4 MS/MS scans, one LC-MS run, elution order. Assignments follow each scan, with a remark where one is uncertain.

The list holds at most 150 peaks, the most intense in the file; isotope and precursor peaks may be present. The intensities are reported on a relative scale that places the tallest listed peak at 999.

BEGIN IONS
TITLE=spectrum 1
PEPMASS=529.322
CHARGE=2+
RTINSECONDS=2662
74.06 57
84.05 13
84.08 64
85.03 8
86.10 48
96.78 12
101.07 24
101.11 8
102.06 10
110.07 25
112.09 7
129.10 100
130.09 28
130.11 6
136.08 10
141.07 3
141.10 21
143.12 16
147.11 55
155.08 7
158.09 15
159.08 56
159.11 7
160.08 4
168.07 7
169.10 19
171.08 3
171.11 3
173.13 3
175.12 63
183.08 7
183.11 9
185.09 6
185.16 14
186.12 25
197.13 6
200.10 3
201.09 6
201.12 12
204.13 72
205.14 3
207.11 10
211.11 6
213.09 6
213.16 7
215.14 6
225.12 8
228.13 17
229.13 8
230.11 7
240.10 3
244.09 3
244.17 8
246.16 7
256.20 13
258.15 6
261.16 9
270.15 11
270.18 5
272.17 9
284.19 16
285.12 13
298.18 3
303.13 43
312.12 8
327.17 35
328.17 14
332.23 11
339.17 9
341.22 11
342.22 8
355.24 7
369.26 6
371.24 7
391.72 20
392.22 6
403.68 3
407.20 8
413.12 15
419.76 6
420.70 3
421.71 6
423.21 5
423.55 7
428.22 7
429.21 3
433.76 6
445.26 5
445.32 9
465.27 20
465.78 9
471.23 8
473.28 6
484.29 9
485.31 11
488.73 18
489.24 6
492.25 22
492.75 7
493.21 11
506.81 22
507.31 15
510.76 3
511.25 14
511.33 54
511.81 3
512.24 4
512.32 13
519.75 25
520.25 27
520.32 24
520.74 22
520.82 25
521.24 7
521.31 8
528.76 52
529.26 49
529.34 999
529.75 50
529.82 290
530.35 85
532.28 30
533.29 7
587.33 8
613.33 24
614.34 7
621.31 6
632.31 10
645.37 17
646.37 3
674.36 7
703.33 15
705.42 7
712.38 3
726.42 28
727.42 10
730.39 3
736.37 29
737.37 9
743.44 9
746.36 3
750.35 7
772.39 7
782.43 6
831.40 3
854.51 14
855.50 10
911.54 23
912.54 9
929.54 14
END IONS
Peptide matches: {"IVRDELK(+57.02)K": "55%", "none of these": "45%"}
Assignments: y1 at 147.11, y2 at 332.23, y3 at 445.32, b2 at 213.16, b3 at 369.26, b4 at 484.29, b5 at 613.33, b6 at 726.42, b7 at 911.54, y1-H2O at 129.10, y1-NH3 at 130.09, a2 at 185.16, parent-H2O²⁺ at 520.32, parent-NH3²⁺ at 520.82, imm. E-H2O at 84.05, imm. K-NH3 at 84.08, imm. L/I at 86.10, imm. K at 101.11, imm. E at 102.06, imm. R-NH3 at 112.09, y1-H2O M+1 at 130.11, parent-NH3²⁺ M+1 at 521.31, b5 M+1 at 614.34, b6 M+1 at 727.42, b7 M+1 at 912.54

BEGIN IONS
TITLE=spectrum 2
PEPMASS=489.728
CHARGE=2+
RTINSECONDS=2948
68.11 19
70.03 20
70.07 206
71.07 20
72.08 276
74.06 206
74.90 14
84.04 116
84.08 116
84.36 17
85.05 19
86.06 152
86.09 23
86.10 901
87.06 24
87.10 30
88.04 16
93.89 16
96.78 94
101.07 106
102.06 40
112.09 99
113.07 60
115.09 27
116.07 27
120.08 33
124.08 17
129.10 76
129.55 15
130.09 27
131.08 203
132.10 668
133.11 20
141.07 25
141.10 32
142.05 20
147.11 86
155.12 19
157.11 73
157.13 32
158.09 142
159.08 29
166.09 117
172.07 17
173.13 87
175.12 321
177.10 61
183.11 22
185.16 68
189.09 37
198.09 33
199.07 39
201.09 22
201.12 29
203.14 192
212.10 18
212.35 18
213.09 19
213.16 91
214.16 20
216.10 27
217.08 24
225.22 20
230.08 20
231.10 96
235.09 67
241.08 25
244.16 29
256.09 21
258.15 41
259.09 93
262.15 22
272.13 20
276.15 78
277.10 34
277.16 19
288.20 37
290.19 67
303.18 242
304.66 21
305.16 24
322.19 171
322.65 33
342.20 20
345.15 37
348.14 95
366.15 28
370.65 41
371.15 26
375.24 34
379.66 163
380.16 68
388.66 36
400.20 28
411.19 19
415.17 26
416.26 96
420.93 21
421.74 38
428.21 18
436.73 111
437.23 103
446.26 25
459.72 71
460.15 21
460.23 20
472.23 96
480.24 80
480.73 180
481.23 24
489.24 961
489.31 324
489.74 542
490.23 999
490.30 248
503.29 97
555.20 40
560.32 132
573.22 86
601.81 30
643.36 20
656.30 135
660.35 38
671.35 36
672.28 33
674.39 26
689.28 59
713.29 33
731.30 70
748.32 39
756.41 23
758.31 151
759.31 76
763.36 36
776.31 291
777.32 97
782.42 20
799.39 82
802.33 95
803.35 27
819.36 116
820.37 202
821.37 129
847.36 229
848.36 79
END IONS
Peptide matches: {"(+57.02)-TGDRDSSAL": "85%", "none of these": "15%"}
Molecular formula: C37H63N13O18; Residues whose order the peaks leave open: D3-S6
Assignments: y1 at 132.10, y2 at 203.14, y7 at 763.36, y8 at 820.37, b1 at 159.08, b2 at 216.10, b6 at 689.28, b6²⁺ at 345.15, b7 at 776.31, b7²⁺ at 388.66, b8 at 847.36, y8-NH3 at 803.35, b2-H2O at 198.09, b7-H2O at 758.31, b7-H2O²⁺ at 379.66, b8-H2O²⁺ at 415.17, a1 at 131.08, a7 at 748.32, a8 at 819.36, imm. T at 74.06, imm. L/I at 86.10, imm. D at 88.04, imm. R-NH3 at 112.09, imm. L/I M+1 at 87.10, y1 M+1 at 133.11, b7-H2O²⁺ M+1 at 380.16, b7-H2O M+1 at 759.31, b7 M+1 at 777.32, y8 M+1 at 821.37, b8 M+1 at 848.36

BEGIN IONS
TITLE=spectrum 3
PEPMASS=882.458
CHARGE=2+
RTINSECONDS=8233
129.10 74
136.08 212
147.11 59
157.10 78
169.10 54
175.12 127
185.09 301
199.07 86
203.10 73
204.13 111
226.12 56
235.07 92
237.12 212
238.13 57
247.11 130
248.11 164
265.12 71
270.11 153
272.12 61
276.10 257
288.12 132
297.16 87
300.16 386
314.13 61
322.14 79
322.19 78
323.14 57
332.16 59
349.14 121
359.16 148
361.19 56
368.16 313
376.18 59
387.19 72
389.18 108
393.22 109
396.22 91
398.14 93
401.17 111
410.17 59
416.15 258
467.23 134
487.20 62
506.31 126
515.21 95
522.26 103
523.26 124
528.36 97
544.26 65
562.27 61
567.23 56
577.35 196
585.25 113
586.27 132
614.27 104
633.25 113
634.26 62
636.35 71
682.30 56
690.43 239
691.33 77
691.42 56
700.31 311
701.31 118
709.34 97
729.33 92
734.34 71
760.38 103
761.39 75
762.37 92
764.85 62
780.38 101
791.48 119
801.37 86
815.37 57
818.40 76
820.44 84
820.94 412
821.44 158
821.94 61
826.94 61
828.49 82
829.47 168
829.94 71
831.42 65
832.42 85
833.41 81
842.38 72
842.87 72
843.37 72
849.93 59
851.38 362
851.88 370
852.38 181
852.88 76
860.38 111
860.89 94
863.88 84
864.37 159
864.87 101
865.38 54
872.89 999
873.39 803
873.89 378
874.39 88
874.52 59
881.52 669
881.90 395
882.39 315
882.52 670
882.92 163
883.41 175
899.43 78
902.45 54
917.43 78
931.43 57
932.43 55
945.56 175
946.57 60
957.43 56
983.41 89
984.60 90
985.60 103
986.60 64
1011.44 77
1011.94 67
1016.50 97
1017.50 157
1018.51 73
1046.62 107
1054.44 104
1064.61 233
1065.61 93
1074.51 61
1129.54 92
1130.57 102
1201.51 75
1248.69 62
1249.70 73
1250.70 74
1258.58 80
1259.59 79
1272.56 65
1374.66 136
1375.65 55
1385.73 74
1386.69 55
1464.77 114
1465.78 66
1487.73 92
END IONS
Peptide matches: {"AIHALALTTATPTDSPSP": "90%"}
Molecular formula: C77H126N20O27; Residues whose order the peaks leave open: A1-H3, T9-A10, P12-D14, S17-P18
Assignments: y2 at 203.10, y3 at 300.16, y4 at 387.19, y7 at 700.31, y8 at 801.37, b3 at 322.19, b4 at 393.22, b5 at 506.31, b6 at 577.35, b7 at 690.43, b8 at 791.48, b11 at 1064.61, b15 at 1464.77, y2-H2O at 185.09, y6-H2O at 585.25, y7-H2O at 682.30, b9-H2O at 874.52, b10-H2O at 945.56, internal-SPS at 272.12, internal-PTD at 314.13, internal-PTDS at 401.17, b11 M+1 at 1065.61, b15 M+1 at 1465.78

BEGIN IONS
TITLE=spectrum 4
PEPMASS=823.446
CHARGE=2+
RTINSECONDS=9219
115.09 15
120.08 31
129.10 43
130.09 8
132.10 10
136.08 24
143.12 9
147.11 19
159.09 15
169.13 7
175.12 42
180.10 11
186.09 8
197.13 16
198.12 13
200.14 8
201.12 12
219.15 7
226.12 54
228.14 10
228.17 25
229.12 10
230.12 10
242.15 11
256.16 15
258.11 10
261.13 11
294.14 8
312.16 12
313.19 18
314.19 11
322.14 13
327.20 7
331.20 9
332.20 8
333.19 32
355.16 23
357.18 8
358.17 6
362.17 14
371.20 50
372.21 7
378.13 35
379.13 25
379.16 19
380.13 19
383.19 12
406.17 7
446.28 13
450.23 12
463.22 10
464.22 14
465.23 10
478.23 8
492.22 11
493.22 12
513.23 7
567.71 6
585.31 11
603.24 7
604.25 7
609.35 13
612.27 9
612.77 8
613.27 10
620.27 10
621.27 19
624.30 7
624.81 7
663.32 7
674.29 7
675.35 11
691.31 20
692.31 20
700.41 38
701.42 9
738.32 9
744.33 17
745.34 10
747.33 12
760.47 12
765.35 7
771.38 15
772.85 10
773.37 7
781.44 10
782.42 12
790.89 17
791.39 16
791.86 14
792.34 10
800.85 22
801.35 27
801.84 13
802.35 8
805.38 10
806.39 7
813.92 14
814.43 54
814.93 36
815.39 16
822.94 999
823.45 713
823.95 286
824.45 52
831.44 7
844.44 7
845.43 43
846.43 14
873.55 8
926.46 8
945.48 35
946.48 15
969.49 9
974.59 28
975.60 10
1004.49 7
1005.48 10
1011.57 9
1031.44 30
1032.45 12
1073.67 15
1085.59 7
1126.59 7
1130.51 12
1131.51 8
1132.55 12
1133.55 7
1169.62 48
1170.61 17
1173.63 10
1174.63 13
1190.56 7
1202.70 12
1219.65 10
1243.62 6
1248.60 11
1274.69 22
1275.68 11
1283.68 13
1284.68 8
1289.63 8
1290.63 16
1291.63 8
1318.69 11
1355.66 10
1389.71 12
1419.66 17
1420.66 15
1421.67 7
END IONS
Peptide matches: {"RVDQALFDQVAGVAR as its M+1 isotope": "30%", "none of these": "70%"}
Assignments: y1 at 175.12, y7 at 700.41, y12 at 1274.69, y13 at 1389.71, b3 at 371.20, b8 at 945.48, parent-NH3²⁺ at 814.43, parent²⁺ at 822.94, imm. F at 120.08, b3 M+1 at 372.21, y7 M+1 at 701.42, parent-NH3²⁺ M+1 at 814.93, parent²⁺ M+1 at 823.45, parent²⁺ M+2 at 823.95, parent²⁺ M+3 at 824.45, b8 M+1 at 946.48, y12 M+1 at 1275.68

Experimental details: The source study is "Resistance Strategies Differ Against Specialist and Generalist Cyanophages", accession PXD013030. Sample conditions: organism: Synechococcus; treatment: cyanophage infection. Enzymatic digestion was performed using trypsin. Measured on Q Exactive (HCD).